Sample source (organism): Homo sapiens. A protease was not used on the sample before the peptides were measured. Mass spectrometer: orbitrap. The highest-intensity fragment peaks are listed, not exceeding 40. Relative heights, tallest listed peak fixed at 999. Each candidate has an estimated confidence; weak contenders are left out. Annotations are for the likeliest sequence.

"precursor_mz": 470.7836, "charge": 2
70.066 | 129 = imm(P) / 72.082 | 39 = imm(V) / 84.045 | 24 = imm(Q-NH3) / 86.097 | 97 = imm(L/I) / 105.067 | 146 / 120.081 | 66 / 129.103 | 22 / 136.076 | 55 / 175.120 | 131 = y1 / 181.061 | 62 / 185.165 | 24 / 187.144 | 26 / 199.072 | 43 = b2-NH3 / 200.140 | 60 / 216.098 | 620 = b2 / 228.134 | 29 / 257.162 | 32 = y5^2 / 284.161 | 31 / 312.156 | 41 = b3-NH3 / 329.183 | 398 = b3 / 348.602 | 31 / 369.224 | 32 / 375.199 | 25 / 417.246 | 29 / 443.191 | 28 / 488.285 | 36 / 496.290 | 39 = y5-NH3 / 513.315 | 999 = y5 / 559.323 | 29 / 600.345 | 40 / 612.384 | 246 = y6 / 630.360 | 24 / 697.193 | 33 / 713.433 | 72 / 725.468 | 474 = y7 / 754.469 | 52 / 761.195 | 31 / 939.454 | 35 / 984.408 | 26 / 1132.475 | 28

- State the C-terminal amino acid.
  Arginine, written R.

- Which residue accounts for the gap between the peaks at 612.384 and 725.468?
  Observed difference: 113.084. Matching residue: leucine or isoleucine (L/I). Residue mass: 113.084.

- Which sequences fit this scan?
  QSLVLGAPR - fairly high

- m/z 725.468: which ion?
  m/z 725.468 is assigned as y7, that is, the last 7 residues (LVLGAPR), charge 1+.

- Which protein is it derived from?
  Integrin alpha-M (ITGAM, P11215), residues 417 to 425; the same sequence is also encoded elsewhere (other genes: 1).

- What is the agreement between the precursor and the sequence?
  Referenced to the computed m/z of 470.7824, the error is +2.6 ppm.

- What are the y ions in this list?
  y1, y5, y6 and y7.